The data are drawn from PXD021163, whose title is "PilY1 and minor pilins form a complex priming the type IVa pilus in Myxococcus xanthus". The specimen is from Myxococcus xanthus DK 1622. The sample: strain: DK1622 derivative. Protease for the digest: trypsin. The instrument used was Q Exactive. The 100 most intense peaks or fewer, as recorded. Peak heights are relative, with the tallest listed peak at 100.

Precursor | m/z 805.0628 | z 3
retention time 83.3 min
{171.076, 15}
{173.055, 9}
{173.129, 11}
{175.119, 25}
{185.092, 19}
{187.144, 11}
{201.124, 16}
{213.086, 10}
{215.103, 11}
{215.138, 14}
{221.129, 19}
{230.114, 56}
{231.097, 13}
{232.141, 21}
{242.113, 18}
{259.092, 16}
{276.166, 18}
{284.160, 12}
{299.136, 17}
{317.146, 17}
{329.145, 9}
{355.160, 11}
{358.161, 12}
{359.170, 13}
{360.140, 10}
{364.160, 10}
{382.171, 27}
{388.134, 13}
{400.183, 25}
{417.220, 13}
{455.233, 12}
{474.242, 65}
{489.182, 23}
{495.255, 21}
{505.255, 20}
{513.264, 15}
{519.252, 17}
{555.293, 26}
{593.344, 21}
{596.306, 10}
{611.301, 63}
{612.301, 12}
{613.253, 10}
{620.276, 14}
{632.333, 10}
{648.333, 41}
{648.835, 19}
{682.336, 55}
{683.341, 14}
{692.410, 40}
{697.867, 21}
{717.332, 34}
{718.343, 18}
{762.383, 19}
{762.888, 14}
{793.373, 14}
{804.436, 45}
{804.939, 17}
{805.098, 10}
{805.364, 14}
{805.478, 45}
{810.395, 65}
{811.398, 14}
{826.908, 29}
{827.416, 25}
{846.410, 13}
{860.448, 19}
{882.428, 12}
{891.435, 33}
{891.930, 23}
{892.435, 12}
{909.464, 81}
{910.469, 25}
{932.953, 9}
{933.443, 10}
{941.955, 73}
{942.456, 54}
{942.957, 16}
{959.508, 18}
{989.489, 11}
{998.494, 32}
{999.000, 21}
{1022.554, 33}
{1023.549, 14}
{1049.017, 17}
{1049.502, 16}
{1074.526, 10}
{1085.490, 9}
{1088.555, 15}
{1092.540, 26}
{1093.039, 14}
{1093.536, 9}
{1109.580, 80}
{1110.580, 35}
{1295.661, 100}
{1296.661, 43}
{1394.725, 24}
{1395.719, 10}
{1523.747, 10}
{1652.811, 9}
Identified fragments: 175.119: y1; 232.141: y2; 417.220: y4; 474.242: y5; 611.301: y6; 682.336: y7; 810.395: y8; 909.464: y9; 455.233: y9(2+); 1022.554: y10; 1109.580: y11; 555.293: y11(2+); 1295.661: y12; 648.333: y12(2+); 1394.725: y13; 697.867: y13(2+); 762.383: y14(2+); 1652.811: y15; 826.908: y15(2+); 891.435: y16(2+); 941.955: y17(2+); 998.494: y18(2+); 1049.017: y19(2+); 1092.540: y20(2+); 230.114: b3; 317.146: b4; 793.373: y8-NH3; 882.428: y16-H2O(2+); 932.953: y17-H2O(2+); 933.443: y17-NH3(2+); 989.489: y18-H2O(2+); 299.136: b4-H2O; 400.183: b5-H2O; 513.264: b6-H2O; 173.129: internal SI-CO; 187.144: internal TL-CO; 201.124: internal SI; 213.086: internal TE-H2O; 215.138: internal TL; 231.097: internal TE; 259.092: internal EE; 358.161: internal EEV; 360.140: internal TEE; 388.134: internal EEE; 489.182: internal TEEE; 612.301: y6 iso1; 648.835: y12(2+) iso1; 683.341: y7 iso1; 762.888: y14(2+) iso1; 811.398: y8 iso1; 827.416: y15(2+) iso1; 891.930: y16(2+) iso1; 892.435: y16(2+) iso2; 910.469: y9 iso1; 942.456: y17(2+) iso1; 942.957: y17(2+) iso2; 999.000: y18(2+) iso1; 1023.549: y10 iso1; 1093.039: y20(2+) iso1; 1093.536: y20(2+) iso2; 1110.580: y11 iso1; 1296.661: y12 iso1; 1395.719: y13 iso1
Potential peptides:
  SAASTLTEEEVWSIVQAHGGQGR	confident, 99%
Formula: C102H161N31O37; Mass error: -0.2 ppm; Cleavages seen: 19 of 22; Stretches of unproven order: S1-A3, G20-Q21